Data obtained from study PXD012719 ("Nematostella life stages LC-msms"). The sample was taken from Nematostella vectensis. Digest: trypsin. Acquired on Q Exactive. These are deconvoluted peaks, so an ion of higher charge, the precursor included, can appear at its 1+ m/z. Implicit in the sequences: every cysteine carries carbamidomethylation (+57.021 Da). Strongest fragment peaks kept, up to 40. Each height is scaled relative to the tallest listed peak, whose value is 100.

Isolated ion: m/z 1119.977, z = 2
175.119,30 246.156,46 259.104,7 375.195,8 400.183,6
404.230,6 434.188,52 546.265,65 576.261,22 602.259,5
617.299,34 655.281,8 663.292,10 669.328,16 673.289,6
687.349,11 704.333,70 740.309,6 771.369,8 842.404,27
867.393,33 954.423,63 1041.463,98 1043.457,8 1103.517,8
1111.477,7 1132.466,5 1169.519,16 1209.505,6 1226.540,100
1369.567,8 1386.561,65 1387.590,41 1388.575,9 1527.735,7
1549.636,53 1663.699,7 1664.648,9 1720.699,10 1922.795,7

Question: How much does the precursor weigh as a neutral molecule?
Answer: Mass (neutral) 2237.939 Da, computed as (m/z − 1.00728) × 2.

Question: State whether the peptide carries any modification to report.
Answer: No, nothing to report.

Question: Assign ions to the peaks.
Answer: y1 +R 175.119 | y2 +A 246.156 | y5 +GNE 546.265 | y6 +A 617.299 | y7 +S 704.333 | y8 +Y 867.393 | y9 +S 954.423 | y10 +S 1041.463 | y11 +Q 1169.519 | y12 +G 1226.540 | y13 +C 1386.561 | y14 +Y 1549.636 | y16 +GN 1720.699 | y11-H2O^2 576.261 | y12-NH3 1209.505 | b8-NH3 673.289 | prec-NH3^2 1111.477 | SGN internal 259.104

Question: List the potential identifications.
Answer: IGFGGSGNYCGQSSYSAGNEAR
Probability: 0.99